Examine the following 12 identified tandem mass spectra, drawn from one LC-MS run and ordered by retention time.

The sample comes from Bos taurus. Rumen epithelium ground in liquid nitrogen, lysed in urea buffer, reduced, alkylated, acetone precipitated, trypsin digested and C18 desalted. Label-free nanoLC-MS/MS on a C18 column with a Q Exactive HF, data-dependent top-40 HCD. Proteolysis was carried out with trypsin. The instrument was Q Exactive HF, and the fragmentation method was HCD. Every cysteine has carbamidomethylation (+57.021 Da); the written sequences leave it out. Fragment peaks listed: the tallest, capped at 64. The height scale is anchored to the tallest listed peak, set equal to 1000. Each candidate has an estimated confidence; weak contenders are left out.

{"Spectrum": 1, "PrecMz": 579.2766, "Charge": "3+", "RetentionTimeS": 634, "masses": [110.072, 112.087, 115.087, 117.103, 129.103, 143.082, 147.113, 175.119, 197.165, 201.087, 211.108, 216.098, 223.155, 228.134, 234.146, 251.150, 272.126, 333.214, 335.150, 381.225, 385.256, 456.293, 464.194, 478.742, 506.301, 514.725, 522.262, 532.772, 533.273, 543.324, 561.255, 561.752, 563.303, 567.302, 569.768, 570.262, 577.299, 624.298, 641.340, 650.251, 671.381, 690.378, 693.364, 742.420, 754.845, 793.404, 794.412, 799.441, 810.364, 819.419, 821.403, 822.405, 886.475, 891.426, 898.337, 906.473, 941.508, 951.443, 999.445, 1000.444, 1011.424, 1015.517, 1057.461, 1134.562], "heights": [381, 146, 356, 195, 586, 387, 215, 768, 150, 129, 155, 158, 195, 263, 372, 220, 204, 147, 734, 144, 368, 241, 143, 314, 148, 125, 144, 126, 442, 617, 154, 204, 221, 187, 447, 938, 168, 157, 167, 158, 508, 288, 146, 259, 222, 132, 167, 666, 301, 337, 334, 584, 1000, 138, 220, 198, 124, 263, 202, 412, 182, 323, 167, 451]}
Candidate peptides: {"VQNEEGKCEVTEVSK": "high, 90%"}
Chemical formula: C70H118N20O29S
Monoisotopic mass: 1734.8094 Da
Explained intensity: 15%
Assignments:
129.10	y(1)-H2O
234.15	y(2)
810.36	y(14)-NH3++
228.13	b(2)
951.44	y(8)
754.85	y(13)++
563.30	y(5)
147.11	y(1)
624.30	y(11)-H2O++
211.11	b(2)-NH3
333.21	y(3)
Likely also present: AAESGAQSAPLR, charge 2, m/z 579.29; its peaks: b(2) 143.08, y(1) 175.12, b(3) 272.13, y(3) 385.26, y(4) 456.29, y(5) 543.32, y(6) 671.38, y(7) 742.42, y(8) 799.44, y(9) 886.48, y(10) 1015.52

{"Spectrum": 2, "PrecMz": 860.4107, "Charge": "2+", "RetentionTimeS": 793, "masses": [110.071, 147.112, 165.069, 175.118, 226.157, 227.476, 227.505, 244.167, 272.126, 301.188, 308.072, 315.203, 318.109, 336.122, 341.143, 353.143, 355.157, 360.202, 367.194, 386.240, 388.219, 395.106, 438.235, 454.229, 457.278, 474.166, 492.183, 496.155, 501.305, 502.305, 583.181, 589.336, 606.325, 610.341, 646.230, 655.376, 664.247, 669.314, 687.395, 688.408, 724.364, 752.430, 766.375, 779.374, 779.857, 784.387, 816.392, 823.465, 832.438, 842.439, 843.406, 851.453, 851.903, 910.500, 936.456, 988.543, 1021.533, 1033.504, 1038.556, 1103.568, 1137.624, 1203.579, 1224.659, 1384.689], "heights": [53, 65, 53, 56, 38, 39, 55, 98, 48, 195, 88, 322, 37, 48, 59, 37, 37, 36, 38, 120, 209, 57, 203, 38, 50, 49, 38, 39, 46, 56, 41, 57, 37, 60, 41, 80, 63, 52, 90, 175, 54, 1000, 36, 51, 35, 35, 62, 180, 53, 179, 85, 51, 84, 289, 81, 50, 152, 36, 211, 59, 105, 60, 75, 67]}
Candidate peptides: {"TSM[Oxidation]CSVQSAPPTAAPAK": "very high, 99%"}
Chemical formula: C70H118N20O26S2
Monoisotopic mass: 1718.7968 Da
Explained intensity: 55%
Assignments:
752.43	y(8)
315.20	y(3)
910.50	y(10)
1038.56	y(11)
438.24	int PPTAA
823.47	y(9)
1021.53	y(11)-NH3
386.24	y(4)
1137.62	y(12)
308.07	int M[Oxidation]C
655.38	y(7)
1224.66	y(13)
1384.69	y(14)
147.11	y(1)
664.25	b(6)-H2O
395.11	int SM[Oxidation]C
457.28	y(5)
272.13	b(3)-CH4SO
336.12	b(3)
583.18	b(5)
496.16	b(4)
318.11	b(3)-H2O

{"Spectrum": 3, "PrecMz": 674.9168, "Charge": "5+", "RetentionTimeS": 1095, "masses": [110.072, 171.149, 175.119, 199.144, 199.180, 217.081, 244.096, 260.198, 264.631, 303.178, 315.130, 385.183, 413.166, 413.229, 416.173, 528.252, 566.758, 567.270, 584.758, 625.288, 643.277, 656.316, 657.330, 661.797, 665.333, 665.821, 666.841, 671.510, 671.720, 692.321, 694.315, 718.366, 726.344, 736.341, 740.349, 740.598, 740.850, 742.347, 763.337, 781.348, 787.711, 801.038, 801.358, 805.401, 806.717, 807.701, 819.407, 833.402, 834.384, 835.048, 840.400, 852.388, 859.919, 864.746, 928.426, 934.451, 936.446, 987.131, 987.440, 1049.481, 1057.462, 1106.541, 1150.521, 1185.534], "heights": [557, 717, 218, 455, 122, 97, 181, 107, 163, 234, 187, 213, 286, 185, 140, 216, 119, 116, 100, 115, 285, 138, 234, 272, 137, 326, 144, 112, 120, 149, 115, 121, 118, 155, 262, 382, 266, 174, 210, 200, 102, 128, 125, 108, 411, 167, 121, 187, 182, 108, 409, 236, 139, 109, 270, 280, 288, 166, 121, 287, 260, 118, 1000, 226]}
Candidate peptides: {"SSTHPPSSATGGQGERDPTVVHQEWVDDHTR": "very high, 99%"}
Chemical formula: C140H212N46O52
Monoisotopic mass: 3369.5359 Da
Explained intensity: 39%
Assignments:
110.07	H immonium
806.72	y(21)+++
840.40	y(22)+++
1049.48	b(12)-H2O
643.28	y(5)
661.80	y(10)++
928.43	y(7)
1057.46	y(8)
852.39	b(9)
1185.53	y(9)
175.12	y(1)
528.25	y(4)
763.34	b(8)-H2O
781.35	b(8)
315.13	int QGE
413.23	y(3)
834.38	b(9)-H2O
742.35	y(6)
264.63	y(4)++
859.92	y(14)++
694.32	b(7)
671.51	parent-NH3^5
787.71	y(20)+++
584.76	y(9)-NH3++

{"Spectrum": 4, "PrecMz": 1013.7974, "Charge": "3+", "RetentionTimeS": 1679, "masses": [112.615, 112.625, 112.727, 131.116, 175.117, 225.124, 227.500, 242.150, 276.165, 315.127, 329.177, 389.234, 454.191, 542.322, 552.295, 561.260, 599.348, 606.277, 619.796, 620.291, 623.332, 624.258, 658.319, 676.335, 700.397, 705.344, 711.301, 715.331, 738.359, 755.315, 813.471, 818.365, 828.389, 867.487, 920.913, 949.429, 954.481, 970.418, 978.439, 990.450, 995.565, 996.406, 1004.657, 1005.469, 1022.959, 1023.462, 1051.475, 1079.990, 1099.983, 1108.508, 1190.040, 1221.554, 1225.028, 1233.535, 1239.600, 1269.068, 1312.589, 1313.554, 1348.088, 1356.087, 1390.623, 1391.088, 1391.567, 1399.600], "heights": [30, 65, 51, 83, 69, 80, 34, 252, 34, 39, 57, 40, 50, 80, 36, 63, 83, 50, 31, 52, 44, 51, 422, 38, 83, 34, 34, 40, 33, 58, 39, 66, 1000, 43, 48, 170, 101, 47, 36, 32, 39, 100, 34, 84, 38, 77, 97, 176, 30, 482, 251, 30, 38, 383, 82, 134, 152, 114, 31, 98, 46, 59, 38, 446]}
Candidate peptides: {"LQSSSASYGGGFGGGSCQLGGGRSISTCSTR": "very high, 99%"}
Chemical formula: C121H195N41O47S2
Monoisotopic mass: 3038.3570 Da
Explained intensity: 52%
Assignments:
1108.51	b(24)++
1399.60	y(29)++
1233.54	y(25)++
242.15	b(2)
1190.04	y(24)++
1079.99	y(22)++
949.43	y(19)++
1312.59	y(27)++
1269.07	y(26)++
1313.55	b(15)
1356.09	y(28)++
1051.48	y(21)++
225.12	b(2)-NH3
1023.46	y(20)++ iso1
175.12	y(1)
1391.09	y(29)-NH3++
329.18	b(3)
606.28	y(5)-H2O
920.91	y(18)++
1390.62	y(29)-H2O++
1022.96	y(20)++
1225.03	y(25)-NH3++
676.34	y(13)++
276.17	y(2)
711.30	y(6)
619.80	y(12)++
1099.98	b(24)-NH3++
1221.55	y(12)-NH3

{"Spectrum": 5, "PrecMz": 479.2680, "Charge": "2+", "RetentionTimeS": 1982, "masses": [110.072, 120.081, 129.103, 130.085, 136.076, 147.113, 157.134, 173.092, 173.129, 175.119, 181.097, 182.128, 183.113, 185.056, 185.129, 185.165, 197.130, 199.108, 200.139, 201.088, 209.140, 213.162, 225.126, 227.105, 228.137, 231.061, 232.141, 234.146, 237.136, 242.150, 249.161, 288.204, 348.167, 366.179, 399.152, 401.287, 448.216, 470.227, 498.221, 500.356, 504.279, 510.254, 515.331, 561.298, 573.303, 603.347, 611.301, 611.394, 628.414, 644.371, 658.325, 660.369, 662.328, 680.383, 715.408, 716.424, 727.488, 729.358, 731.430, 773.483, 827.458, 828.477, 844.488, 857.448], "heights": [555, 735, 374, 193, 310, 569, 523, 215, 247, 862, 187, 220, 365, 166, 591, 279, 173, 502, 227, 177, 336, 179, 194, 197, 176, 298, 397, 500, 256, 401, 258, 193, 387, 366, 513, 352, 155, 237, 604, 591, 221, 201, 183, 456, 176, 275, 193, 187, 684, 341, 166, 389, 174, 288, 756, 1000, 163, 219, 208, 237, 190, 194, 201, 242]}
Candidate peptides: {"DDVQVLLR": "high, 90%"}
Chemical formula: C41H72N12O14
Monoisotopic mass: 956.5291 Da
Explained intensity: 16%
Assignments:
175.12	y(1)
628.41	y(5)
500.36	y(4)
401.29	y(3)
231.06	b(2)
288.20	y(2)
611.39	y(5)-NH3
727.49	y(6)
Likely also present: IALVITDGR, charge 2, m/z 479.29; its peaks: b(2) 185.13, y(2) 232.14, y(4) 448.22, y(5) 561.30, y(6) 660.37, y(8) 844.49

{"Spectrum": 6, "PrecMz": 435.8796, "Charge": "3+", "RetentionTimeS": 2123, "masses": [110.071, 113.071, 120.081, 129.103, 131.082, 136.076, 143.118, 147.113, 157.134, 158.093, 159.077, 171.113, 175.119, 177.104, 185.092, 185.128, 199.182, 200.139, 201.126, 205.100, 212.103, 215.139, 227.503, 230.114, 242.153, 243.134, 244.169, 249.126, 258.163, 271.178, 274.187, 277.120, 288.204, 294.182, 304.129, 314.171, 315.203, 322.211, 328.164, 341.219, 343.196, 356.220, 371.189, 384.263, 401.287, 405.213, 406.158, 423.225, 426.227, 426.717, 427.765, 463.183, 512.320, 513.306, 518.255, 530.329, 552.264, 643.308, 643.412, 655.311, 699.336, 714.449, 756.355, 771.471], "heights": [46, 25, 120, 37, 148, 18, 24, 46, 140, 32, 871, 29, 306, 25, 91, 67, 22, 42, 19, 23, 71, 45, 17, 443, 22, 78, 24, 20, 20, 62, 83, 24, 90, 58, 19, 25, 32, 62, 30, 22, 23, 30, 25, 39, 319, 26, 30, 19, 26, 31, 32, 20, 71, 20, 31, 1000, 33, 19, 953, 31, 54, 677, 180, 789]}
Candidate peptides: {"NLEFFHEDVR": "high, 90%"}
Chemical formula: C59H84N16O18
Monoisotopic mass: 1304.6149 Da
Explained intensity: 9%
Assignments:
175.12	y(1)
120.08	F immonium
274.19	y(2)
110.07	H immonium
200.14	a(2)
158.09	y(1)-NH3
518.26	y(4)
655.31	y(5)
328.16	y(5)++

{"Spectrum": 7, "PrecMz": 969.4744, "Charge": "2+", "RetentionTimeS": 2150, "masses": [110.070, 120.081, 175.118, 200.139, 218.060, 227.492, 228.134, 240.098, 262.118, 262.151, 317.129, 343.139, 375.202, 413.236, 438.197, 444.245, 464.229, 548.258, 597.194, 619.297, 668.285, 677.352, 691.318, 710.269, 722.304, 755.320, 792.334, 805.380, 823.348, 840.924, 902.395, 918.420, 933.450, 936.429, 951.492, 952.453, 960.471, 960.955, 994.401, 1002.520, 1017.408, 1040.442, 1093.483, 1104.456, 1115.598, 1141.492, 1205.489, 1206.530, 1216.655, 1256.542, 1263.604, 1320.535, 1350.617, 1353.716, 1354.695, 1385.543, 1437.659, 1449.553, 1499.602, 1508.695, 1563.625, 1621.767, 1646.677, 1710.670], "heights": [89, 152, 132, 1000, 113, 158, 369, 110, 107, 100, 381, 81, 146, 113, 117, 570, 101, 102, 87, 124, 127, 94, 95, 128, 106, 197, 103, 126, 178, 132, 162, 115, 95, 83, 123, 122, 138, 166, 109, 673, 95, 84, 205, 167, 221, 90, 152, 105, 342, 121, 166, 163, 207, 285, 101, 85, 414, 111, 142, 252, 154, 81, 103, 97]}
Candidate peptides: {"[Acetyl]-TNPTEHTLPSNSILESR": "high, 90%"}
Chemical formula: C81H132N24O31
Monoisotopic mass: 1936.9490 Da
Explained intensity: 28%
Assignments:
1002.52	y(9)
1216.66	y(11)
1353.72	y(12)
1115.60	y(10)
823.35	b(7)
960.96	parent-NH3++
960.47	parent-H2O++
840.92	y(15)++
175.12	y(1)
438.20	b(4)-H2O
918.42	b(8)-H2O
240.10	b(2)-H2O
722.30	b(6)
262.15	y(2)
677.35	y(12)++
110.07	H immonium
936.43	b(8)
Likely also present: NIFNEDTSDFSGM[Oxidation]SETK, charge 2, m/z 969.41; its peaks: b(2) 228.13, b(3) 375.20, y(4) 464.23, y(6) 668.29, y(7) 755.32, y(9) 1017.41, y(11) 1205.49, y(13) 1449.55, y(15) 1710.67

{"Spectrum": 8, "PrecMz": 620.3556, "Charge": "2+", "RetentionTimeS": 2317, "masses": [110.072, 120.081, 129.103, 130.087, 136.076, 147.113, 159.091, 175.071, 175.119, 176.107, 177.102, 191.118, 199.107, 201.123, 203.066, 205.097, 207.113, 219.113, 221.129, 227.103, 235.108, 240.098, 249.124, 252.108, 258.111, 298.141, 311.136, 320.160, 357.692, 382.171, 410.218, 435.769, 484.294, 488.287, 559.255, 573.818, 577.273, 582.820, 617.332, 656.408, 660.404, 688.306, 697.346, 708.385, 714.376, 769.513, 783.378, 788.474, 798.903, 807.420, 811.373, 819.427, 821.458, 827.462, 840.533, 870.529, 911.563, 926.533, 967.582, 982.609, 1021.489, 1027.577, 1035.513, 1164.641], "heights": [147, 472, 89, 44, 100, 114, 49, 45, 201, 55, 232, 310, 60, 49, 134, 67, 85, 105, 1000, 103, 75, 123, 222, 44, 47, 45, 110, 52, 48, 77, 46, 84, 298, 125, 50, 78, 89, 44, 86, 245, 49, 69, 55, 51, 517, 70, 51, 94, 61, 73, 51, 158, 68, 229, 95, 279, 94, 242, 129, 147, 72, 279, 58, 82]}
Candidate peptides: {"EQAAALPLALSR": "high, 90%"}
Chemical formula: C54H94N16O17
Monoisotopic mass: 1238.6983 Da
Explained intensity: 13%
Assignments:
656.41	y(6)
175.12	y(1)
982.61	y(10)
240.10	b(2)-H2O
311.14	b(3)-H2O
840.53	y(8)
911.56	y(9)
382.17	b(4)-H2O
258.11	b(2)
Likely also present: TFAYTNHTVLPEALER, charge 3, m/z 621.32; its peaks: b(2) 249.12, b(3) 320.16, y(4) 488.29, y(6) 714.38, y(7) 827.46, y(8) 926.53, y(9) 1027.58, y(10) 1164.64

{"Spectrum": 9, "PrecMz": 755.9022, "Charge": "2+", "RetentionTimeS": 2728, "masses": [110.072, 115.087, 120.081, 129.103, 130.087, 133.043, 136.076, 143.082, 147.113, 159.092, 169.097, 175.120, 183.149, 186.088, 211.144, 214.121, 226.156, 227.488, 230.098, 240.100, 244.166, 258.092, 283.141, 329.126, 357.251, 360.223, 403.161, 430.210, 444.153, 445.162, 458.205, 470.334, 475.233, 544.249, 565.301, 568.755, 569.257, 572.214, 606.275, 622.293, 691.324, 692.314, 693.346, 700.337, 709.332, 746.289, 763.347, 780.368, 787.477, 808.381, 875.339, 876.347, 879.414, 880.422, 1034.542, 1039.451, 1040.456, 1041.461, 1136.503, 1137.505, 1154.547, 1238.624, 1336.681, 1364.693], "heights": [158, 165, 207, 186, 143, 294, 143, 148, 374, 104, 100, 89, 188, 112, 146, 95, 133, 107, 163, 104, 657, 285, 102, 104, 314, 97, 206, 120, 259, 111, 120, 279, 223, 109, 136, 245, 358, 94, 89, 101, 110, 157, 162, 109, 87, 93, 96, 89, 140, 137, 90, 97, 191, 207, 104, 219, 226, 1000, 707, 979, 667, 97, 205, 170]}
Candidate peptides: {"DEWLRPEDLPIK": "high, 90%"}
Chemical formula: C69H107N17O21
Monoisotopic mass: 1509.7827 Da
Explained intensity: 38%
Assignments:
1041.46	b(8)
1137.51	b(9)-NH3
1154.55	b(9)
147.11	y(1)
569.26	b(9)-NH3++
357.25	y(3)
470.33	y(4)
403.16	a(3)
129.10	y(1)-H2O
1364.69	b(11)
130.09	y(1)-NH3
700.34	b(5)
544.25	b(4)
159.09	W immonium
780.37	b(6)-NH3

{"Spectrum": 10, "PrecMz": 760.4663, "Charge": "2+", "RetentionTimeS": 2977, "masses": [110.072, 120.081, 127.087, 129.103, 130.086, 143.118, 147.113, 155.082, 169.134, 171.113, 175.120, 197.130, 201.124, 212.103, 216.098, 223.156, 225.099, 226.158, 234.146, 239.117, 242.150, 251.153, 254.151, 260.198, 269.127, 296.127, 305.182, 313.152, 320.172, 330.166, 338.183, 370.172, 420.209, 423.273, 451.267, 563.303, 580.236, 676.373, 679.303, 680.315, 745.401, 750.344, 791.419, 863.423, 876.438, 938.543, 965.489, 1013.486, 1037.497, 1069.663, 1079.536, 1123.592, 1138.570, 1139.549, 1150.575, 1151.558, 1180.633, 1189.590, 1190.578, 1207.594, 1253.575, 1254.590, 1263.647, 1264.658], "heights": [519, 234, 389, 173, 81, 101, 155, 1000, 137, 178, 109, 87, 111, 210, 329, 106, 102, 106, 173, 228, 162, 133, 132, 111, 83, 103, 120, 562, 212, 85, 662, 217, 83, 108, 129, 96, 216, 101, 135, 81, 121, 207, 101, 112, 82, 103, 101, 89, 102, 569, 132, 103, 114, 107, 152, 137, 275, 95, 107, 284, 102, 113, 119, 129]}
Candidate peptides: {"LSHLPLSLTALNLK": "high, 90%"}
Chemical formula: C70H122N18O19
Monoisotopic mass: 1518.9134 Da
Explained intensity: 24%
Assignments:
338.18	b(3)
1069.66	y(10)
110.07	H immonium
320.17	b(3)-H2O
129.10	y(1)-H2O
147.11	y(1)
451.27	b(4)
260.20	y(2)
201.12	b(2)
423.27	a(4)
130.09	y(1)-NH3
Likely also present: GPVTDLAFSHDGAFLAVCDASK, charge 3, m/z 760.03; its peaks: b(2) 155.08, y(2) 234.15, b(3) 254.15, y(3) 305.18, y(4) 420.21, y(7) 750.34

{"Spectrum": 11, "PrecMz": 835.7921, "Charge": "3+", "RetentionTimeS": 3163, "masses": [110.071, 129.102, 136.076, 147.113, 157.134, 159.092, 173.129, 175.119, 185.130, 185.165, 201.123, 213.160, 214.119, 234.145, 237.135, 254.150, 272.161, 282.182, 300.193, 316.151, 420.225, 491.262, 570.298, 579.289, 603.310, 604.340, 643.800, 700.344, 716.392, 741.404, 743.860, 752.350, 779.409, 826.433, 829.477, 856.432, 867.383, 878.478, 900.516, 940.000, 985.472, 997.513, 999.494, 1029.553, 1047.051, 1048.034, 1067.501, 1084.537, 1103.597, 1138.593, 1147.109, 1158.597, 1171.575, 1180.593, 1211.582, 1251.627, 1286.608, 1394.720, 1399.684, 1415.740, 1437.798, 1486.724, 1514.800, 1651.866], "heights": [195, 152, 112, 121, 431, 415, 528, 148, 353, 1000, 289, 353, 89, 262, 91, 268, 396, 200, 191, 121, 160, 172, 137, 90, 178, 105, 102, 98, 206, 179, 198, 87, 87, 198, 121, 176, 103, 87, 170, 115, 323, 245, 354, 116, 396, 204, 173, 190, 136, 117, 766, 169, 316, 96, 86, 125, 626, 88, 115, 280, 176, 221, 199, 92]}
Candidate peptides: {"LVSIVDNLHVEKEEALIEEVAR": "very high, 99%"}
Chemical formula: C110H185N29O37
Monoisotopic mass: 2504.3486 Da
Explained intensity: 53%
Assignments:
185.17	a(2)
1147.11	y(20)++
173.13	int SI-CO
157.13	int AL-CO
1047.05	y(18)++
213.16	b(2)
185.13	int AL
201.12	int SI
1415.74	y(12)
997.51	y(17)++
716.39	y(6)
282.18	b(3)-H2O
1514.80	y(13)
826.43	y(14)++
110.07	H immonium
300.19	b(3)
741.40	b(7)
603.31	y(5)
900.52	y(8)
1158.60	y(10)
175.12	y(1)
1103.60	y(19)++
829.48	y(7)
1138.59	y(20)-NH3++
1029.55	y(9)
940.00	y(16)++
1651.87	y(14)
237.14	int HV

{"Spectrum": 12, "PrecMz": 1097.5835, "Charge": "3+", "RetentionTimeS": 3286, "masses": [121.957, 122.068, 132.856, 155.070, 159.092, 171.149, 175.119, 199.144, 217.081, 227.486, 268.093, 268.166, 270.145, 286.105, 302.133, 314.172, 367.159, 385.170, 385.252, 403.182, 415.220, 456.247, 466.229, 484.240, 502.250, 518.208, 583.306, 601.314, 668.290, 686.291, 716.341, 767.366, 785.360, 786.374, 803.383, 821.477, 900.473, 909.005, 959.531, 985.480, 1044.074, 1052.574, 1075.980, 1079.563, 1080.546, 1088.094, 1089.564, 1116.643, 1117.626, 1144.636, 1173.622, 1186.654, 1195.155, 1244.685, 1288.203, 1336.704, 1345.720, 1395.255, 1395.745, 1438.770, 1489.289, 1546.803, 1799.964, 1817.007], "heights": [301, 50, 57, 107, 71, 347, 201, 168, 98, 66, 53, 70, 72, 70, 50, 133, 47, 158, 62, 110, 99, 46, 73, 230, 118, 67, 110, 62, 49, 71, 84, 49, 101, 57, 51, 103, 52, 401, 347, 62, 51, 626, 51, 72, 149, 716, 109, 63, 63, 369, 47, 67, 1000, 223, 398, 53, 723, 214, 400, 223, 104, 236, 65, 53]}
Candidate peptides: {"VVDTSVDSVTLAWTPVSGVSSYILSWRPLR": "very high, 99%"}
Chemical formula: C150H236N38O45
Monoisotopic mass: 3289.7347 Da
Explained intensity: 79%
Assignments:
1195.16	y(21)++
1345.72	y(24)++
1088.09	y(19)++
1052.57	y(18)++
909.01	y(16)++
1395.75	y(25)++ iso1
1288.20	y(23)++
1144.64	y(20)++
959.53	y(17)++
171.15	a(2)
1546.80	y(28)++
484.24	b(5)-H2O
1244.69	y(22)++
1438.77	y(26)++
1395.26	y(25)++
175.12	y(1)
199.14	b(2)
314.17	b(3)
502.25	b(5)
403.18	int VDTS
583.31	b(6)-H2O
1489.29	y(27)++
785.36	b(8)-H2O
415.22	b(4)
217.08	int DT
716.34	b(7)
1079.56	y(19)-NH3++
159.09	W immonium
1799.96	y(16)-NH3
601.31	b(6)
985.48	b(10)-H2O
385.25	y(3)
1817.01	y(16)
1336.70	y(24)-H2O++
803.38	b(8)
302.13	int SVD